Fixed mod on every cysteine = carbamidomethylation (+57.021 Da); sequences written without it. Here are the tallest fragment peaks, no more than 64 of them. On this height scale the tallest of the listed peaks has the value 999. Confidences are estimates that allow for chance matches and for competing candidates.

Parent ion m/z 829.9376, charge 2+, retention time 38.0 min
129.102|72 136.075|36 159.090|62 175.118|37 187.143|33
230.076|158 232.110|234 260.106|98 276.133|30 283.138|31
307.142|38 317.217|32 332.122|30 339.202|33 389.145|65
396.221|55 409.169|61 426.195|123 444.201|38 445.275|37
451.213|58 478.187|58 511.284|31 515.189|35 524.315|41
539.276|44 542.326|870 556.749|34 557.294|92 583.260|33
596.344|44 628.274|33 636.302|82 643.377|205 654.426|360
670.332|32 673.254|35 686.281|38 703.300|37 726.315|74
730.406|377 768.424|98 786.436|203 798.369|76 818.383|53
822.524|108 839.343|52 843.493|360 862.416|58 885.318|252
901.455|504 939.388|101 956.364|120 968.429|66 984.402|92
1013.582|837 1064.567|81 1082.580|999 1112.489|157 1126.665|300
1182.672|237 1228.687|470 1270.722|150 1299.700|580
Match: CVESGLGLLSTPGAGLK (prob. 0.99)
Elemental formula: C71H123N19O24S | Observed mass: 1657.861 Da | Order not fixed by the main ion series: C1-V2, S4-G5, G13-A14, G15-K17
Assigned peaks:
317.22,y3 +GLK
445.28,y5 +GA
542.33,y6 +P
643.38,y7 +T
730.41,y8 +S
843.49,y9 +L
1013.58,y11 +GL
1126.67,y12 +L
1270.72,y14 +SG
260.11,b2 +CV
389.15,b3 +E
703.30,b7
129.10,y1-H2O
515.19,b5-H2O
628.27,b6-H2O
798.37,b8-H2O
232.11,a2
283.14,internal PGAG
396.22,internal PGAGL

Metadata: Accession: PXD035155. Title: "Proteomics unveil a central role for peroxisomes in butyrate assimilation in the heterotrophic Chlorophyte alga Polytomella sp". The origin of the sample is Polytomella sp. SAG 198.80. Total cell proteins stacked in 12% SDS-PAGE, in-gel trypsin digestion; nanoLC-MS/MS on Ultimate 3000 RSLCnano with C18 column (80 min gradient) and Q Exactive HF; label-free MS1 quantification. Sample details: strain: SAG 198.80; material: cells; medium: HAP medium with acetate (1 gC/L); time: exponential growth phase. The protein sample was treated with trypsin for digestion. The instrument used was Q Exactive HF.